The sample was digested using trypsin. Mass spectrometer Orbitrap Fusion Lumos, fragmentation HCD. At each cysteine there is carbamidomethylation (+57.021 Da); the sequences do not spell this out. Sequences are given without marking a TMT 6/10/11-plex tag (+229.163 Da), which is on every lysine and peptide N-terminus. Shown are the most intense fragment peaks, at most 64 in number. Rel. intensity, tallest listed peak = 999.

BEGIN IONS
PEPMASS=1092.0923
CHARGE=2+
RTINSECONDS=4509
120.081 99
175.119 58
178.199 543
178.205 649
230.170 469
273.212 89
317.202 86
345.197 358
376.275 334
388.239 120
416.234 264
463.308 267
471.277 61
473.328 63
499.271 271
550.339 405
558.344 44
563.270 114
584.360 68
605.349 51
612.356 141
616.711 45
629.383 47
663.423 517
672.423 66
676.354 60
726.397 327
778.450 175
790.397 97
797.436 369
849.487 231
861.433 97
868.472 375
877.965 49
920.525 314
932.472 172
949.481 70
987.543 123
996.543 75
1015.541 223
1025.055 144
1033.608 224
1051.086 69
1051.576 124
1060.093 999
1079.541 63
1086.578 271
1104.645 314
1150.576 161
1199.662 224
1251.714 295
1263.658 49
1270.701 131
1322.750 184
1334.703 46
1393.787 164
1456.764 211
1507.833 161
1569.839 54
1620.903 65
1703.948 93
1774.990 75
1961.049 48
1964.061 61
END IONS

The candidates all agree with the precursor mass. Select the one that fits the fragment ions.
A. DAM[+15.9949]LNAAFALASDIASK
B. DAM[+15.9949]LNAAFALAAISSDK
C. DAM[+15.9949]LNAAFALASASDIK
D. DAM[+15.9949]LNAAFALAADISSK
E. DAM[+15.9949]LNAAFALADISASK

D

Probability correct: 99%
Ions assigned: imm. F 120.081, intact tag 230.170, a1 317.202, b1 345.197, y1 376.275, a2 388.239, b2 416.234, y2 463.308, b3-CH4SO 499.271, y3 550.339, b3 563.270, b4-CH4SO 612.356, y4 663.423, b4 676.354, b5-CH4SO 726.397, y5 778.450, b5 790.397, b6-CH4SO 797.436, y6 849.487, b6 861.433, b7-CH4SO 868.472, y7 920.525, b7 932.472, b8-CH4SO 1015.541, y8 1033.608, prec-CH4SO^2 1060.093, b8 1079.541, b9-CH4SO 1086.578, y9 1104.645, b9 1150.576, b10-CH4SO 1199.662, y10 1251.714, b10 1263.658, b11-CH4SO 1270.701, y11 1322.750, b11 1334.703, y12 1393.787, b13-CH4SO 1456.764, y13 1507.833, b14-CH4SO 1569.839, y14 1620.903, y15-CH4SO 1703.948, y16-CH4SO 1774.990